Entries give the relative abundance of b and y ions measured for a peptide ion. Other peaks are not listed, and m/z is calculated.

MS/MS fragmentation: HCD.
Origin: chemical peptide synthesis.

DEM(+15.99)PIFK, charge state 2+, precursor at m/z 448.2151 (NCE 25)
#1 {147.113, 291} [y1]
#2 {245.077, 567} [b2]
#3 {252.663, 7} [y4^2]
#4 {294.181, 473} [y2]
#5 {326.180, 133} [y5^2]
#6 {390.702, 55} [y6^2]
#7 {392.112, 354} [b3]
#8 {407.265, 46} [y3]
#9 {489.165, 10} [b4]
#10 {504.318, 1000} [y4]
#11 {602.249, 68} [b5]
#12 {651.353, 870} [y5]
#13 {780.396, 313} [y6]

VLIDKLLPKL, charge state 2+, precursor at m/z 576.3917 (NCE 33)
#1 {132.102, 43} [y1]
#2 {213.160, 900} [b2]
#3 {260.197, 223} [y2]
#4 {326.244, 66} [b3]
#5 {356.260, 35} [y6^2]
#6 {357.250, 1000} [y3]
#7 {413.773, 98} [y7^2]
#8 {441.271, 70} [b4]
#9 {510.844, 11} [b9^2]
#10 {526.858, 359} [y9^2]
#11 {569.366, 102} [b5]
#12 {682.450, 307} [b6]
#13 {711.513, 191} [y6]
#14 {795.534, 321} [b7]
#15 {826.540, 577} [y7]
#16 {892.587, 30} [b8]
#17 {939.624, 859} [y8]
#18 {1052.708, 147} [y9]

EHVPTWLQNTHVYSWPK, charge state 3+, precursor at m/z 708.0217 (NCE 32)
#1 {147.113, 92} [y1]
#2 {244.166, 571} [y2]
#3 {267.109, 1000} [b2]
#4 {366.177, 690} [b3]
#5 {430.245, 65} [y3]
#6 {458.737, 25} [y7^2]
#7 {509.261, 12} [y8^2]
#8 {517.277, 82} [y4]
#9 {566.283, 12} [y9^2]
#10 {630.312, 21} [y10^2]
#11 {680.340, 140} [y5]
#12 {686.854, 37} [y11^2]
#13 {750.357, 26} [b6]
#14 {779.409, 66} [y6]
#15 {779.894, 64} [y12^2]
#16 {830.418, 49} [y13^2]
#17 {846.910, 8} [b14^2]
#18 {863.441, 77} [b7]
#19 {878.944, 234} [y14^2]
#20 {916.468, 79} [y7]
#21 {928.478, 49} [y15^2]
#22 {988.476, 9} [b16^2]
#23 {1017.515, 52} [y8]
#24 {1131.558, 96} [y9]
#25 {1259.617, 82} [y10]
#26 {1372.701, 63} [y11]
#27 {1558.780, 21} [y12]
#28 {1659.828, 9} [y13]

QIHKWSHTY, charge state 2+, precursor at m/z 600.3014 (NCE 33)
#1 {182.081, 386} [y1]
#2 {283.129, 940} [y2]
#3 {379.209, 595} [b3]
#4 {459.241, 474} [b7^2]
#5 {479.730, 1000} [y7^2]
#6 {821.394, 864} [y6]
#7 {958.453, 917} [y7]

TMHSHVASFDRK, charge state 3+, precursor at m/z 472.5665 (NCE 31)
#1 {147.113, 89} [y1]
#2 {233.095, 117} [b2]
#3 {297.626, 261} [b5^2]
#4 {303.214, 198} [y2]
#5 {326.674, 160} [y5^2]
#6 {347.160, 303} [b6^2]
#7 {362.193, 76} [y6^2]
#8 {370.154, 98} [b3]
#9 {382.679, 200} [b7^2]
#10 {411.727, 69} [y7^2]
#11 {418.241, 108} [y3]
#12 {480.257, 193} [y8^2]
#13 {523.773, 343} [y9^2]
#14 {565.309, 171} [y4]
#15 {592.302, 970} [y10^2]
#16 {594.245, 610} [b5]
#17 {652.341, 729} [y5]
#18 {657.822, 199} [y11^2]
#19 {723.378, 1000} [y6]
#20 {822.447, 237} [y7]
#21 {959.506, 106} [y8]

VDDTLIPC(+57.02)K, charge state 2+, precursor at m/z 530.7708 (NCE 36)
#1 {147.113, 241} [y1]
#2 {215.103, 109} [b2]
#3 {307.143, 179} [y2]
#4 {330.130, 50} [b3]
#5 {404.196, 1000} [y3]
#6 {431.177, 20} [b4]
#7 {517.280, 126} [y4]
#8 {630.364, 28} [y5]
#9 {846.439, 25} [y7]
#10 {961.466, 24} [y8]

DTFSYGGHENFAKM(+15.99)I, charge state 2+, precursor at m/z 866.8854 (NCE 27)
#1 {217.082, 193} [b2]
#2 {279.137, 1000} [y2]
#3 {364.150, 125} [b3]
#4 {407.232, 545} [y3]
#5 {433.177, 364} [b8^2]
#6 {451.182, 265} [b4]
#7 {478.269, 250} [y4]
#8 {560.266, 57} [y10^2]
#9 {614.246, 80} [b5]
#10 {625.338, 126} [y5]
#11 {628.254, 50} [b11^2]
#12 {641.798, 175} [y11^2]
#13 {671.267, 42} [b6]
#14 {685.314, 369} [y12^2]
#15 {727.820, 86} [b13^2]
#16 {739.381, 155} [y6]
#17 {758.848, 442} [y13^2]
#18 {801.338, 690} [b14^2]
#19 {809.372, 263} [y14^2]
#20 {865.348, 186} [b8]
#21 {868.423, 131} [y7]
#22 {994.390, 205} [b9]
#23 {1005.482, 120} [y8]
#24 {1062.504, 165} [y9]
#25 {1108.433, 191} [b10]
#26 {1119.525, 437} [y10]
#27 {1255.501, 254} [b11]
#28 {1282.589, 151} [y11]
#29 {1326.539, 490} [b12]
#30 {1369.620, 128} [y12]
#31 {1454.634, 322} [b13]

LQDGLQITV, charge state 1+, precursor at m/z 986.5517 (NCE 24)
#1 {219.134, 17} [y2]
#2 {242.150, 78} [b2]
#3 {332.218, 5} [y3]
#4 {357.177, 23} [b3]
#5 {414.198, 202} [b4]
#6 {460.277, 206} [y4]
#7 {527.282, 386} [b5]
#8 {573.361, 17} [y5]
#9 {630.382, 24} [y6]
#10 {655.341, 553} [b6]
#11 {745.409, 97} [y7]
#12 {768.425, 1000} [b7]
#13 {869.473, 313} [b8]
#14 {873.468, 20} [y8]

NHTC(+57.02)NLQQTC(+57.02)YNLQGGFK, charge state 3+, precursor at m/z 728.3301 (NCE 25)
#1 {147.113, 227} [y1]
#2 {252.109, 297} [b2]
#3 {294.181, 135} [y2]
#4 {370.661, 483} [b6^2]
#5 {408.224, 703} [y4]
#6 {434.690, 266} [b7^2]
#7 {498.719, 363} [b8^2]
#8 {513.187, 136} [b4]
#9 {536.283, 326} [y5]
#10 {549.243, 316} [b9^2]
#11 {594.279, 155} [y10^2]
#12 {627.230, 802} [b5]
#13 {649.367, 340} [y6]
#14 {658.309, 267} [y11^2]
#15 {722.338, 474} [y12^2]
#16 {740.314, 1000} [b6]
#17 {763.410, 614} [y7]
#18 {824.354, 111} [b13^2]
#19 {868.373, 979} [b7]
#20 {926.473, 977} [y8]
#21 {996.432, 293} [b8]
#22 {1086.504, 682} [y9]
#23 {1097.479, 222} [b9]
#24 {1187.551, 630} [y10]
#25 {1315.610, 382} [y11]

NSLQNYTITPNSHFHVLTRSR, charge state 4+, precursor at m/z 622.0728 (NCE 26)
#1 {175.119, 8} [y1]
#2 {202.082, 239} [b2]
#3 {315.166, 250} [b3]
#4 {316.696, 5} [y5^2]
#5 {366.230, 4} [y6^2]
#6 {384.884, 6} [y9^3]
#7 {413.895, 9} [y10^3]
#8 {434.759, 8} [y7^2]
#9 {443.225, 69} [b4]
#10 {451.909, 9} [y11^3]
#11 {484.260, 409} [y12^3]
#12 {508.293, 23} [y8^2]
#13 {517.943, 335} [y13^3]
#14 {555.638, 82} [y14^3]
#15 {557.268, 60} [b5]
#16 {576.823, 26} [y9^2]
#17 {589.320, 262} [y15^3]
#18 {620.339, 38} [y10^2]
#19 {643.674, 166} [y16^3]
#20 {677.360, 44} [y11^2]
#21 {681.689, 127} [y17^3]
#22 {720.331, 50} [b6]
#23 {724.375, 145} [y18^3]
#24 {725.887, 1000} [y12^2]
#25 {762.070, 88} [y19^3]
#26 {776.411, 669} [y13^2]
#27 {791.080, 7} [y20^3]
#28 {821.379, 28} [b7]
#29 {832.953, 365} [y14^2]
#30 {883.476, 312} [y15^2]
#31 {934.463, 11} [b8]
#32 {965.008, 81} [y16^2]
#33 {1022.030, 90} [y17^2]

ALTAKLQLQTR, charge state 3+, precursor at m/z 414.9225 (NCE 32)
#1 {175.119, 156} [y1]
#2 {185.128, 186} [b2]
#3 {276.167, 98} [y2]
#4 {286.176, 14} [b3]
#5 {379.730, 10} [y6^2]
#6 {404.225, 189} [y3]
#7 {443.777, 447} [y7^2]
#8 {479.296, 187} [y8^2]
#9 {517.309, 367} [y4]
#10 {529.819, 271} [y9^2]
#11 {586.362, 29} [y10^2]
#12 {645.368, 727} [y5]
#13 {758.452, 1000} [y6]
#14 {886.547, 201} [y7]
#15 {957.584, 38} [y8]

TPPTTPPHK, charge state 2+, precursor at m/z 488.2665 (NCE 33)
#1 {147.113, 131} [y1]
#2 {199.108, 362} [b2]
#3 {389.216, 214} [y7^2]
#4 {437.743, 540} [y8^2]
#5 {478.277, 276} [y4]
#6 {579.325, 98} [y5]
#7 {680.373, 92} [y6]
#8 {777.425, 1000} [y7]

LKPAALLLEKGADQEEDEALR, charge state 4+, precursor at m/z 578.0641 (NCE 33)
#1 {175.119, 253} [y1]
#2 {242.186, 93} [b2]
#3 {288.203, 172} [y2]
#4 {297.702, 26} [b6^2]
#5 {302.158, 29} [y5^2]
#6 {354.244, 45} [b7^2]
#7 {359.240, 384} [y3]
#8 {481.313, 86} [b5]
#9 {488.283, 388} [y4]
#10 {594.397, 404} [b6]
#11 {603.310, 1000} [y5]
#12 {660.898, 216} [b13^2]
#13 {680.821, 54} [y12^2]
#14 {690.023, 160} [y19^3]
#15 {707.481, 292} [b7]
#16 {724.927, 173} [b14^2]
#17 {732.352, 580} [y6]
#18 {745.342, 54} [y13^2]
#19 {789.448, 94} [b15^2]
#20 {801.884, 107} [y14^2]
#21 {820.565, 53} [b8]
#22 {861.395, 161} [y7]
#23 {911.483, 44} [b17^2]

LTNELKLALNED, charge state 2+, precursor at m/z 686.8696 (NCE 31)
#1 {134.045, 229} [y1]
#2 {215.139, 1000} [b2]
#3 {263.087, 420} [y2]
#4 {329.182, 210} [b3]
#5 {377.130, 463} [y3]
#6 {442.266, 40} [b8^2]
#7 {458.225, 761} [b4]
#8 {490.214, 181} [y4]
#9 {555.830, 69} [b10^2]
#10 {561.251, 108} [y5]
#11 {571.309, 391} [b5]
#12 {620.351, 116} [b11^2]
#13 {630.328, 20} [y11^2]
#14 {674.336, 103} [y6]
#15 {699.404, 179} [b6]
#16 {802.430, 610} [y7]
#17 {812.488, 369} [b7]
#18 {883.525, 762} [b8]
#19 {915.515, 491} [y8]
#20 {996.609, 475} [b9]
#21 {1044.557, 174} [y9]
#22 {1110.652, 231} [b10]
#23 {1158.600, 490} [y10]